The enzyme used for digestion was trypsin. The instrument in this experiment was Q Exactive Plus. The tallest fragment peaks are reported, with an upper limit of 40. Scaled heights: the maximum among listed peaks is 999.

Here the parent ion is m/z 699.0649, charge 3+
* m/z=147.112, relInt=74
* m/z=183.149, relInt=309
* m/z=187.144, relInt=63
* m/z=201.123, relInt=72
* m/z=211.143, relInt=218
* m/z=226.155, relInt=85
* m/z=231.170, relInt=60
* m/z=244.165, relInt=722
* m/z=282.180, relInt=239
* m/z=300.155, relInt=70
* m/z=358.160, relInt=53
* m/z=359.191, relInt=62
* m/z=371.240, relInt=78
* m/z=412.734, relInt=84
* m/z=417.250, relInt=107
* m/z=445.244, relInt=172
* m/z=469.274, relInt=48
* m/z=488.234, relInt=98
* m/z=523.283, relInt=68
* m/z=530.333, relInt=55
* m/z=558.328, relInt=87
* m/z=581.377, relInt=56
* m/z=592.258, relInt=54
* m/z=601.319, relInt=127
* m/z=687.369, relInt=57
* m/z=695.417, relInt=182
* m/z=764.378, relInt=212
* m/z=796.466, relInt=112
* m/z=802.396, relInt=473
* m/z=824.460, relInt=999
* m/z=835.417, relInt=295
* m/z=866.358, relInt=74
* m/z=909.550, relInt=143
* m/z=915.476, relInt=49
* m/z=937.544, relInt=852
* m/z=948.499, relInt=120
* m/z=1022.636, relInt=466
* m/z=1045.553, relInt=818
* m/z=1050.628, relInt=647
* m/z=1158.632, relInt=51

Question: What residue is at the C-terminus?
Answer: Lysine, symbol K.

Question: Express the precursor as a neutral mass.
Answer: Result 2094.173 Da; calc: (m/z − 1.00728) × 3.

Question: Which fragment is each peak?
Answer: y1 (147.112); y2 (244.165); y3 (359.191); y4 (488.234); y5 (601.319); y6 (764.378); y7 (835.417); y8 (948.499); y9 (1045.553); y9++ (523.283); y10 (1158.632); b3 (371.240); b5 (581.377); b6 (695.417); b7 (824.460); b7++ (412.734); b8 (937.544); b8++ (469.274); b9 (1050.628); y2-H2O (226.155); a2 (187.144); a7 (796.466); a8 (909.550); a9 (1022.636); int PL-CO (183.149); int PL (211.143); int PLA (282.180); int IED (358.160); int PLAY (445.244); int PLAYI (558.328); int PLAYIE (687.369)

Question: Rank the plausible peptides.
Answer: TLRPLNELLPLAYIEDPK (99%)

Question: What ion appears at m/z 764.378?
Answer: The peak at m/z 764.378 is assigned to y6, which represents the last 6 residues (YIEDPK), charge 1+.

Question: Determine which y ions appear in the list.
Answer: y1, y2, y3, y4, y5, y6, y7, y8, y9 and y10.

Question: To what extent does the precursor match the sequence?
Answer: theoretical_mz=699.0648; error=+0.2 ppm.